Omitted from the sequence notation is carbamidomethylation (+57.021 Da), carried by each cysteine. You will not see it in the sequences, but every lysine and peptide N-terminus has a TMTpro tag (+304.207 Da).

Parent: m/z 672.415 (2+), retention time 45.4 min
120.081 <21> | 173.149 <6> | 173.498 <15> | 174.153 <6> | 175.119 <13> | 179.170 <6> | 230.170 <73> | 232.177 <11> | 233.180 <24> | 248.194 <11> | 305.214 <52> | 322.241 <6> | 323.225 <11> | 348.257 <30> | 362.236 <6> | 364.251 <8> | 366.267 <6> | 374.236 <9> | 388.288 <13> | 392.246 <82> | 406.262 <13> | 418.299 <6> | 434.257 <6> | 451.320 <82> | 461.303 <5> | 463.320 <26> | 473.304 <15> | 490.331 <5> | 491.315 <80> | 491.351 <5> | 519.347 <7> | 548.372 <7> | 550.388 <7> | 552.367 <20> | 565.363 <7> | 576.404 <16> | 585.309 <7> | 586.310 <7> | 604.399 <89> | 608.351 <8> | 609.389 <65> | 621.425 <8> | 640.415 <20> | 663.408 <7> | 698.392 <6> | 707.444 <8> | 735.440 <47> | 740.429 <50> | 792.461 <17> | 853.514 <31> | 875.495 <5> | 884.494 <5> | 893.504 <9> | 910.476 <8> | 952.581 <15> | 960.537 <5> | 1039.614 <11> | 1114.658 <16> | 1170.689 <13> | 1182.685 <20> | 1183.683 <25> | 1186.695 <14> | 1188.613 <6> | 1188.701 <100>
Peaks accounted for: 451.320 = y_1 +K, 552.367 = y_2 +T, 609.389 = y_3 +G, 740.429 = y_4 +M, 853.514 = y_5 +L, 952.581 = y_6 +V, 392.246 = b_1 +S, 491.315 = b_2 +V, 604.399 = b_3 +L, 735.440 = b_4 +M, 792.461 = b_5 +G, 893.504 = b_6 +T, 473.304 = b_2-18, 875.495 = b_6-18, 364.251 = a_1, 463.320 = a_2, 576.404 = a_3, 707.444 = a_4, 663.408 = prec-18^2, 305.214 = whole tag
Best hit: SVLMGTK, probability 0.99
Monoisotopic mass: 1342.8140 Da
Intensity explained: 54%
Cleavages seen: 6 of 6
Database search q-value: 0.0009
Stretches of unproven order: none

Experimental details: Material from Rattus norvegicus was analysed. Experimental condition: material: whole brain. Peptides were generated by digestion with trypsin. Fragmentation: HCD; instrument: Orbitrap Fusion.